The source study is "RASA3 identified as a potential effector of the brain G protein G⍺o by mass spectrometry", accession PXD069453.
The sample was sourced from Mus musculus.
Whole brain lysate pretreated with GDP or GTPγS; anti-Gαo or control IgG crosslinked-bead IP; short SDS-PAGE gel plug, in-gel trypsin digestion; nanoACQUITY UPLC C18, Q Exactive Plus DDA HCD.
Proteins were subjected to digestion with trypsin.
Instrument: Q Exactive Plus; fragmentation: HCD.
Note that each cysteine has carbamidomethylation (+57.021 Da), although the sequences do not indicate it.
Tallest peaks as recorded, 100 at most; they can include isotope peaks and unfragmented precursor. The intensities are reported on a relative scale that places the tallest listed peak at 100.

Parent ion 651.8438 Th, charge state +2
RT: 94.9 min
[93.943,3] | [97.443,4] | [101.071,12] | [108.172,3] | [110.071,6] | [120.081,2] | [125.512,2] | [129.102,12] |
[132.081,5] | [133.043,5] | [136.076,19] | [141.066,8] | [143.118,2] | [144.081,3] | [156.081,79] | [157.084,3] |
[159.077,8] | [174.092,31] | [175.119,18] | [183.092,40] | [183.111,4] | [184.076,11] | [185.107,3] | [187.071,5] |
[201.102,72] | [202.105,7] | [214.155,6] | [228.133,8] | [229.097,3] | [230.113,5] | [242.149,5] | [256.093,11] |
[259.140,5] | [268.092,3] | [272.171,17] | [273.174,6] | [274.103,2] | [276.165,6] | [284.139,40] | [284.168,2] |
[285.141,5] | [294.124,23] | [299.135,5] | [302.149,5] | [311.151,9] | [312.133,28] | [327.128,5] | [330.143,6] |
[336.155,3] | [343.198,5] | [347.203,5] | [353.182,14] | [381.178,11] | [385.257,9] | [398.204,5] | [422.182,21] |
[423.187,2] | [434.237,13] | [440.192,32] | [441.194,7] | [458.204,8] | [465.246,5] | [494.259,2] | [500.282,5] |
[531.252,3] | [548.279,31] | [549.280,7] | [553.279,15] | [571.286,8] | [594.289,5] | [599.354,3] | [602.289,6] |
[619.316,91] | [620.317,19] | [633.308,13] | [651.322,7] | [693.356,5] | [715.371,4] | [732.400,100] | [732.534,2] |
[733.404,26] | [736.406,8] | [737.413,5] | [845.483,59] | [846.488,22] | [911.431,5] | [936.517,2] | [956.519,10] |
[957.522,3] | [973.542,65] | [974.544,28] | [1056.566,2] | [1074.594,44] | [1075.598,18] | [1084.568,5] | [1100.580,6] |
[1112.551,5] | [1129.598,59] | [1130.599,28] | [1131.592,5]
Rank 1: (ac)-WTQLLANSATR (fairly confident, 90%)
PTMs: acetylation on the N-terminus
Error: +0.2 ppm
Matched intensity: 57%
Bonds covered: 10 of 10
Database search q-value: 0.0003
From protein: Spectrin alpha chain, non-erythrocytic 1 (Sptan1, P16546)
Position in protein: 2065-2075
Protein's organism: Mus musculus
Peak labels: y7 732.400, y6 619.316, a1 201.102, y9 973.542, y8 845.483, y10 1074.594, b3-H2O 440.192, y5 548.279, b2-H2O 312.133, y9 M+1 974.544, y7 M+1 733.404, y8 M+1 846.488, y6 M+1 620.317, y10 M+1 1075.598, y1 175.119, b4-H2O 553.279, y4 434.237, immonium Q 101.071, y9-NH3 956.519, internal SA 159.077, b3 458.204, internal SA-H2O 141.066, b4 571.286, b3-H2O M+1 441.194, y5 M+1 549.280, a1 M+1 202.105, y6-NH3 602.289, y2 276.165, b2 330.143, internal QL-CO 214.155, internal TQ 230.113, internal QL 242.149, y2-NH3 259.140, a2 302.149, y3 347.203, internal TQL 343.198, y7-NH3 715.371, y9-NH3 M+1 957.522, y5-NH3 531.252, b1 229.097